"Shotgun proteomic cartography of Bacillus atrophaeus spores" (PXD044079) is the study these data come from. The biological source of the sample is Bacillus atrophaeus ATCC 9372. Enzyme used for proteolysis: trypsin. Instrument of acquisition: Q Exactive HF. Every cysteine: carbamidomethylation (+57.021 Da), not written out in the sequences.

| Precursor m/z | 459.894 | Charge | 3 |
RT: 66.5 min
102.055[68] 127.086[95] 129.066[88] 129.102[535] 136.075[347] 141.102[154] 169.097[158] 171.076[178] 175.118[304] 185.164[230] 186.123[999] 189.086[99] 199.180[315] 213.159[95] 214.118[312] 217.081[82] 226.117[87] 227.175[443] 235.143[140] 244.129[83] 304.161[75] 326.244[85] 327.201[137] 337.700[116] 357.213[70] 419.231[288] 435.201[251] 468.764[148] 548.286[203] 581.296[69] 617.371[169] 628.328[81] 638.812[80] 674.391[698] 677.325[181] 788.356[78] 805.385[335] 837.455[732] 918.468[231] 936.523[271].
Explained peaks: 805.385: y6; 175.118: y1; 435.201: y3; 918.468: y7; 548.286: y4; 677.325: y5; 189.086: a2; 217.081: b2; 638.812: y10^2; 788.356: y6-NH3; 304.161: y2; 357.213: int DKI; 581.296: y9^2; 102.055: imm E
Best candidate: TDDKIQELMER
Estimated probability: 99%
PTMs: none
Calculated mass: 1376.6606 Da
Matched intensity: 23%
Bonds covered: 9 of 10
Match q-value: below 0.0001
Protein: succinate dehydrogenase (sdhA, A0ABM5M012)
Position in protein: 475-485
Organism: Bacillus atrophaeus
Neutral mass: 1376.660 Da
Residues whose order the peaks leave open: D3-K4
Probably mixed in: NVLLVYGGGSIKR [z=3] - 214.118: b2; 327.201: b3; 617.371: y6; 674.391: y7; 837.455: y8; 936.523: y9